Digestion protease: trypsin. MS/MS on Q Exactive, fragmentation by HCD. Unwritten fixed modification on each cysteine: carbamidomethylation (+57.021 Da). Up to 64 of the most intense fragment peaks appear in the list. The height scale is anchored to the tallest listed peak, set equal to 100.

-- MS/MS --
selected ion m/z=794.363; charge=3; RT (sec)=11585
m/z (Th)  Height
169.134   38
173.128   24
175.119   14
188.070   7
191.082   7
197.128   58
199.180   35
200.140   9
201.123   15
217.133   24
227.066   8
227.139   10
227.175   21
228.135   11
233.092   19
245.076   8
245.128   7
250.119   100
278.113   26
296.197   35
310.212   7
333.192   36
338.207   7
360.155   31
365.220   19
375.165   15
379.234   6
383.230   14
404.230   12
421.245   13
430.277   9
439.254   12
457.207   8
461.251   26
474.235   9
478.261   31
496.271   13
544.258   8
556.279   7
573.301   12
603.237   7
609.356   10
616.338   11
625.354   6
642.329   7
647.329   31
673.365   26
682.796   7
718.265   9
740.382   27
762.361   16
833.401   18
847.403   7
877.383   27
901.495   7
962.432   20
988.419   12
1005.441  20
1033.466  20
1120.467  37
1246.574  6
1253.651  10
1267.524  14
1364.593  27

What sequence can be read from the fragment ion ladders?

Precursor at m/z 794.363 and 3+, hence neutral mass 2380.067 Da.

Here is the y series, read from the C-terminus and starting from water plus a proton (19.018):
y2 333.192: +314.174 = a gap (could be K + W, in either order)
y3 404.230: +71.038 = A
y4 461.251: +57.021 = G
y5 647.329: +186.078 = W
y6 762.361: +115.032 = D
y7 877.383: +115.022 = D
y8 1005.441: +128.058 = Q
y9 1120.467: +115.026 = D
y10 1267.524: +147.057 = F
y11 1364.593: +97.069 = P
Step from the last y ion to MH+: 1016.48 = a gap, left open

b series read N-terminus first; origin at a proton (1.007):
b2 278.113: +277.106 = a gap (could be N + Y, in either order)
b3 375.165: +97.052 = P
b4 474.235: +99.070 = V
b5 573.301: +99.066 = V

From b 573.301, y 1364.593 and the neutral mass: 444.19 = a gap, left open

What the steps support is [gap 277.106]PVV[gap 444.19]PFDQDDWGA[gap 314.174]; they leave the rest open.

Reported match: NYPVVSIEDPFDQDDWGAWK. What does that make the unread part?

The gap of 277.106 is NY, calculated 277.106.
The gap of 444.19 is SIED, calculated 444.186.
The gap of 314.174 is WK, calculated 314.174.
The whole peptide comes to 2380.065 Da, against 2380.067 measured.

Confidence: near certain, 99%
Peaks accounted for:
250.12,a2
278.11,b2
296.20,int PVV
333.19,y2
360.16,int DPF
375.17,b3
383.23,int PVVS
404.23,y3
457.21,b4-NH3
461.25,y4
474.24,b4
556.28,b5-NH3
573.30,b5
603.24,int PFDQD
625.35,int PVVSIE
642.33,b6-H2O
647.33,y5
682.80,y11++
718.27,int PFDQDD
762.36,y6
877.38,y7
988.42,y8-NH3
1005.44,y8
1120.47,y9
1267.52,y10
1364.59,y11